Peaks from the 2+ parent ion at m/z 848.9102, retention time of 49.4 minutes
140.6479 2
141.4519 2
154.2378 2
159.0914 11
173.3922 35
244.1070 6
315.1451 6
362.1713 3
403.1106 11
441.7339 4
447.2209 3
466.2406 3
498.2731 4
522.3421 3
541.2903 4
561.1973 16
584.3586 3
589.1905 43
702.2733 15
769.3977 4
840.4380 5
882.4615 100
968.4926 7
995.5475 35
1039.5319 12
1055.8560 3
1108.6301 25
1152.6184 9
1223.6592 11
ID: C[Pyro-carbamidomethyl]MAGWLLPLMGHATR - 35%; anything else - 65%
Neutral mass: 1695.806 Da
Ions assigned: 159.0914 -> W immonium | 244.1070 -> internal-GW | 315.1451 -> internal-AGW | 403.1106 -> b4 | 441.7339 -> y8^2 | 498.2731 -> y9^2 | 561.1973 -> a5 | 589.1905 -> b5 | 702.2733 -> b6 | 882.4615 -> y8 | 995.5475 -> y9 | 1108.6301 -> y10

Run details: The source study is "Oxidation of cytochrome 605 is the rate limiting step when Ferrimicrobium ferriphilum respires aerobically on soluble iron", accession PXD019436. organism=Ferrimicrobium acidiphilum DSM 19497. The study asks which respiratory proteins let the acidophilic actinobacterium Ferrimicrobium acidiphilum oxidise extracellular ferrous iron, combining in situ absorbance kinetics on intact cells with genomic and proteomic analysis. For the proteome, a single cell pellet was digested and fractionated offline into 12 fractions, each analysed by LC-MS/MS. Conditions of this sample: run type: fraction series; strain: DSM 19497; material: cells; fraction: basic reverse phase fraction 09. Digested with trypsin. Spectra were acquired by HCD fragmentation; the instrument was Orbitrap Fusion.